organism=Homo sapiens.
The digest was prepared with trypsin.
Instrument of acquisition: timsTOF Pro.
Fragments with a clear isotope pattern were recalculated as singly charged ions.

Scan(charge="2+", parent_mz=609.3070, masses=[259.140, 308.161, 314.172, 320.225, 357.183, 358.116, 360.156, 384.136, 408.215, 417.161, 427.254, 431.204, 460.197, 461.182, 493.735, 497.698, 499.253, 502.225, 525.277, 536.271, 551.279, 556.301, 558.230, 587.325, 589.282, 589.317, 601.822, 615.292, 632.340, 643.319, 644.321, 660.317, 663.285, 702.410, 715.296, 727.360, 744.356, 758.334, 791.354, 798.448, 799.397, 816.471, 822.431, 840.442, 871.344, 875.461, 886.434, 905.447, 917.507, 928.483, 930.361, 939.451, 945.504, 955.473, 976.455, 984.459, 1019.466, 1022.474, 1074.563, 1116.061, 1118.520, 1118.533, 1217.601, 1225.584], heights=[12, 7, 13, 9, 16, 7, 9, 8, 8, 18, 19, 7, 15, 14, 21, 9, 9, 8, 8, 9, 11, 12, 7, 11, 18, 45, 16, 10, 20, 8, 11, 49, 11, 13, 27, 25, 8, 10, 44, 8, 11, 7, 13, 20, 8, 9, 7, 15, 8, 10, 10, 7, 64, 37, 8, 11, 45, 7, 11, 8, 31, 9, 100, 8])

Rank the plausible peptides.
VVDLMAHM(ox)ASK (0.98)

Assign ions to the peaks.
ion	m/z
b3	314.17
DLM internal	360.16
b4	427.25
y5-CH4SO	525.28
y5	589.28
y6	660.32
y7-CH4SO	727.36
y7	791.35
y8-CH4SO	840.44
y8-H2O	886.43
y9-CH4SO	955.47
b9	984.46
y9	1019.47
y10	1118.53
parent	1217.60

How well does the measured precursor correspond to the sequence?
The m/z calculates to 609.3045, so the error is +4.1 ppm.

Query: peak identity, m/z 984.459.
m/z 984.459 represents b9, namely the first 9 residues (VVDLMAHMA), charge 1+.